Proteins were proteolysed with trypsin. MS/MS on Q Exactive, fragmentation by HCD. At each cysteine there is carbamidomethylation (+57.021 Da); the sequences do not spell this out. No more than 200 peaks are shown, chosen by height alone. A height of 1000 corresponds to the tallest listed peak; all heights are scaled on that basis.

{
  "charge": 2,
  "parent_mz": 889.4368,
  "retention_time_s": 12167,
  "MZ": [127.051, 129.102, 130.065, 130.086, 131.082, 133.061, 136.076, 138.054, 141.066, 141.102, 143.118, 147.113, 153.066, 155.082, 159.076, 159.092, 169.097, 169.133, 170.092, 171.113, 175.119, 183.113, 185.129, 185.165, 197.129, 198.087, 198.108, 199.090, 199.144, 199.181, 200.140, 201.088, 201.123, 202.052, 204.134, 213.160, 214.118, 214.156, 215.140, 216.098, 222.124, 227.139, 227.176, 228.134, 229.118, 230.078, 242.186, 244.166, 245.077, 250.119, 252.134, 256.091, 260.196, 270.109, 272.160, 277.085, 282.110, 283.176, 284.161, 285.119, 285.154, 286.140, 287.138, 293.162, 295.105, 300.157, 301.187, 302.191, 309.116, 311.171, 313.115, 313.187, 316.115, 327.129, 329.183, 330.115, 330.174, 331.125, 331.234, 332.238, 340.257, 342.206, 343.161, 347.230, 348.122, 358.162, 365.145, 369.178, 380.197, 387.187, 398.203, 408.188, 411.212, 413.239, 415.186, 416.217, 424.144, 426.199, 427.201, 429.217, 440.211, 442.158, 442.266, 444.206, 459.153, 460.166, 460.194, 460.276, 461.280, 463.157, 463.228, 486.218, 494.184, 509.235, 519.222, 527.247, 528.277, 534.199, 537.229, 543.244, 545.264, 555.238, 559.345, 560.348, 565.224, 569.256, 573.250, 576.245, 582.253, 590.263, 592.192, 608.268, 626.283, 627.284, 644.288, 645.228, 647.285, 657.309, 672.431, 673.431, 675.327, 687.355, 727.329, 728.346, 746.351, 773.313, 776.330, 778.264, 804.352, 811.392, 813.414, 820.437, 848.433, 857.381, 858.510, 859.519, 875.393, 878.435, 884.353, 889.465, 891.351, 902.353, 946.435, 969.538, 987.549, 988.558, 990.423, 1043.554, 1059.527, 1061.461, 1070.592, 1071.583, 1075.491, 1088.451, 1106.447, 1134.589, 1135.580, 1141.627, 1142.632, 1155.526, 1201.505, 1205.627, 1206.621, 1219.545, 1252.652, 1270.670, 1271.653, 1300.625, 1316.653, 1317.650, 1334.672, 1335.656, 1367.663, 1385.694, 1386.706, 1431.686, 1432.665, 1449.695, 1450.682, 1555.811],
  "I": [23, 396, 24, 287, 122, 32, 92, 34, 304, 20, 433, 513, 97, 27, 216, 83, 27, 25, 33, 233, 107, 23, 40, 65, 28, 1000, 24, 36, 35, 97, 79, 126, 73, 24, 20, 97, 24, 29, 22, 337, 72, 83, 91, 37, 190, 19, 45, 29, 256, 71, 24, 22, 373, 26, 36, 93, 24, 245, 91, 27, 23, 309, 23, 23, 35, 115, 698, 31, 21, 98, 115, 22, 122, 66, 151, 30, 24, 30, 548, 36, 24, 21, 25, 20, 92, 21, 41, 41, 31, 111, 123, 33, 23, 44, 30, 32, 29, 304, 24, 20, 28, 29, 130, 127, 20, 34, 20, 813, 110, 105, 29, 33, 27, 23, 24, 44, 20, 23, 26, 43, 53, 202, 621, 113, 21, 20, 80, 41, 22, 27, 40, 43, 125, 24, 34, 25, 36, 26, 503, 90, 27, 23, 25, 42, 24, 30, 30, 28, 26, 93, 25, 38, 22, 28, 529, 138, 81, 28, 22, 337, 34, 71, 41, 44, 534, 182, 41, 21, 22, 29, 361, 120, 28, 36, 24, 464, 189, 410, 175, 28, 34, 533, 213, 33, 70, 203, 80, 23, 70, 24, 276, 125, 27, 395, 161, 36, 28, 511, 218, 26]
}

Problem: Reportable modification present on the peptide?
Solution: The answer is yes: oxidation on M8.

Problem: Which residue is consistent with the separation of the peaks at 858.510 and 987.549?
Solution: The match is glutamate (E): gap 129.039, residue mass 129.043.

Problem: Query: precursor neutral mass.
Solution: 1776.859 Da; that is (m/z − 1.00728) times 2.

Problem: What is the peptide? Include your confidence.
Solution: GTGLDEAM[Oxidation]EWLVEALK 99%

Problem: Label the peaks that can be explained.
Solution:
m/z 129.102: y1-H2O
m/z 130.086: y1-NH3
m/z 131.082: a2
m/z 141.066: b2-H2O
m/z 143.118: int(GL-CO)
m/z 147.113: y1
m/z 159.076: b2
m/z 159.092: imm W
m/z 171.113: int(GL)
m/z 185.129: int(AL)
m/z 185.165: int(LV-CO)
m/z 198.087: b3-H2O
m/z 199.090: b3-H2O+i
m/z 201.088: int(EA)
m/z 201.123: int(LD-CO)
m/z 213.160: int(LV)
m/z 216.098: b3
m/z 229.118: int(LD)
m/z 242.186: y2-H2O
m/z 245.077: int(DE)
m/z 260.196: y2
m/z 272.160: int(TGL)
m/z 277.085: int(M[Oxidation]E)
m/z 286.140: int(GLD)
m/z 300.157: int(VEA)
m/z 301.187: a4
m/z 302.191: a4+i
m/z 311.171: b4-H2O
m/z 316.115: int(DEA)
m/z 329.183: b4
m/z 331.234: y3
m/z 332.238: y3+i
m/z 348.122: int(EAM[Oxidation])
m/z 358.162: int(LDE)
m/z 387.187: int(TGLD)
m/z 413.239: int(LVEA)
m/z 416.217: a5
m/z 426.199: b5-H2O
m/z 427.201: b5-H2O+i
m/z 442.266: y4-H2O
m/z 444.206: b5
m/z 460.276: y4
m/z 461.280: y4+i
m/z 534.199: int(AM[Oxidation]EW)
m/z 555.238: b6-H2O
m/z 559.345: y5
m/z 560.348: y5+i
m/z 573.250: b6
m/z 576.245: int(M[Oxidation]EWL)
m/z 626.283: b7-H2O
m/z 627.284: b7-H2O+i
m/z 644.288: b7
m/z 672.431: y6
m/z 673.431: y6+i
m/z 727.329: b8-CH4SO
m/z 773.313: b8-H2O
m/z 858.510: y7
m/z 859.519: y7+i
m/z 902.353: b9-H2O
m/z 969.538: y8-H2O
m/z 987.549: y8
m/z 988.558: y8+i
m/z 1070.592: y9-CH4SO
m/z 1106.447: b10
m/z 1134.589: y9
m/z 1141.627: y10-CH4SO
m/z 1142.632: y10-CH4SO+i
m/z 1155.526: b11-CH4SO
m/z 1205.627: y10
m/z 1206.621: y10+i
m/z 1270.670: y11-CH4SO
m/z 1316.653: y11-H2O
m/z 1317.650: y11-H2O+i
m/z 1334.672: y11
m/z 1385.694: y12-CH4SO
m/z 1386.706: y12-CH4SO+i
m/z 1431.686: y12-H2O
m/z 1432.665: y12-NH3
m/z 1449.695: y12

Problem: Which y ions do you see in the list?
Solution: y1, y2, y3, y4, y5, y6, y7, y8, y9, y10, y11 and y12.

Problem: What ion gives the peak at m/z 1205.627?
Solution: That peak, m/z 1205.627, is y10: the last 10 residues (AMEWLVEALK), charge 1+.

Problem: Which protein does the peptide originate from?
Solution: ADP-ribosylation factor-like protein 1 (ARL1, A0A674GYY5), residues 163 to 178.